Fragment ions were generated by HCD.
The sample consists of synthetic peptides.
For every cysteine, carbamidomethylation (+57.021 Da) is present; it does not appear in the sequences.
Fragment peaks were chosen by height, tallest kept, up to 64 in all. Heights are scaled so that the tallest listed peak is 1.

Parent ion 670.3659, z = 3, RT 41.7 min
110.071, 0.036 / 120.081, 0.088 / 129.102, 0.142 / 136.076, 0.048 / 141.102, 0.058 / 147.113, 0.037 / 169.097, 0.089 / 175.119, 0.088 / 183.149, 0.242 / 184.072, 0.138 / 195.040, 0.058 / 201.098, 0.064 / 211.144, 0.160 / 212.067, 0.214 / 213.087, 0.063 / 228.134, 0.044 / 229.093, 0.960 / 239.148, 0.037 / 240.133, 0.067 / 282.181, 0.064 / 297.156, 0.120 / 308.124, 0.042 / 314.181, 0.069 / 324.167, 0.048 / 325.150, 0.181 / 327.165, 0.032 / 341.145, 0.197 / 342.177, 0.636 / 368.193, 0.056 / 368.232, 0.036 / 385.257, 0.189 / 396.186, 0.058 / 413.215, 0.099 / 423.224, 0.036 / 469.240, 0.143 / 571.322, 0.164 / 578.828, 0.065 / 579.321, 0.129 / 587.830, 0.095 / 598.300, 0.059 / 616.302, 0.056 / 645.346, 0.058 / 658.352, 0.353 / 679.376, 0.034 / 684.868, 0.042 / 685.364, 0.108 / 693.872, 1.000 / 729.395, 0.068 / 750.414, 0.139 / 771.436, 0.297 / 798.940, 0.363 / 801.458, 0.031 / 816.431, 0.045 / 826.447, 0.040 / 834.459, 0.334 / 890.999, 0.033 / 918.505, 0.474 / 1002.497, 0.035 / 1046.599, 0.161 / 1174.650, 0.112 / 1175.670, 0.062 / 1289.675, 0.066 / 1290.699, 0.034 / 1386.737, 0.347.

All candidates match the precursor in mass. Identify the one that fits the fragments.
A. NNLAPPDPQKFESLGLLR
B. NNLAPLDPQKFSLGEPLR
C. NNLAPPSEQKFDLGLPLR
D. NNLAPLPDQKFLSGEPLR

D, peptide NNLAPLPDQKFLSGEPLR. Matched b and y ions: 8 for A, 17 for B, 9 for C and 20 for D.

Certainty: high
Assignments: 693.872 is y12++, 229.093 is b2, 342.177 is b3, 918.505 is y8, 798.940 is y14++, 658.352 is y6, 1386.737 is y12, 834.459 is y15++, 771.436 is y7, 183.149 is internal-PL-CO, 212.067 is b2-NH3, 341.145 is internal-PDQ, 385.257 is y3, 325.150 is b3-NH3, 571.322 is y5, 1046.599 is y9, 211.144 is internal-PL, 469.240 is internal-PDQK, 750.414 is y13++, 579.321 is y10-NH3++, 1174.650 is y10, 685.364 is y12-NH3++, 413.215 is b4, 587.830 is y10++, 169.097 is internal-AP, 120.081 is F immonium, 175.119 is y1, 314.181 is a3, 729.395 is internal-PDQKFL, 1289.675 is y11, 578.828 is y10-H2O++, 282.181 is internal-LAP, 201.098 is a2, 213.087 is internal-PD, 645.346 is y11++, 141.102 is internal-AP-CO, 396.186 is b4-NH3, 324.167 is b3-H2O, 228.134 is internal-NL, 684.868 is y12-H2O++, 368.232 is y3-NH3, 423.224 is internal-PLPD, 679.376 is internal-PLPDQK, 890.999 is y16++